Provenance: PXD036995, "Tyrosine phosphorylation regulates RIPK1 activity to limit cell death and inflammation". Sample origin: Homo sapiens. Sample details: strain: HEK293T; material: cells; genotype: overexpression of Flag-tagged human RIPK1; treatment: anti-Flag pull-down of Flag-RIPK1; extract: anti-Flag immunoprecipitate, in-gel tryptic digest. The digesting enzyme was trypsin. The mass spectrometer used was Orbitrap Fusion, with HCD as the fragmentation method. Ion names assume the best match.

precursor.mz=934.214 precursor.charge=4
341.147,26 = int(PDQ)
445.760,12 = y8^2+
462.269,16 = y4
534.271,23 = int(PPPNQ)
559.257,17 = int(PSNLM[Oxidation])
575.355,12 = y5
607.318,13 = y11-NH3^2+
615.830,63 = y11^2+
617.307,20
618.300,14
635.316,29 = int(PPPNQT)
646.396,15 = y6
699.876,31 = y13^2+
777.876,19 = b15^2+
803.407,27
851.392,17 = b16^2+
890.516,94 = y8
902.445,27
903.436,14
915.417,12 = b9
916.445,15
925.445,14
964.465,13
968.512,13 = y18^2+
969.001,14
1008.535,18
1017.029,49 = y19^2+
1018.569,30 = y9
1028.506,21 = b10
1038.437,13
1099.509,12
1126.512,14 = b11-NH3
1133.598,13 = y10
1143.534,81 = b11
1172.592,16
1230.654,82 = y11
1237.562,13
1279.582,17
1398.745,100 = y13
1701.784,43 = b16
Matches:
1) GTAAENKENLDPSNLM[Oxidation]PPPNQTPAPDQPFALSTVR (90%)
Modifications: oxidation on M16; Elemental formula: C160H253N45O56S; Monoisotopic mass: 3732.8054 Da; Cleavages seen: 14 of 34; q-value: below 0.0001; Protein: Holocytochrome c-type synthase (HCCS, P53701); Residues: 70-104; Protein's organism: Homo sapiens; Observed mass: 3732.827 Da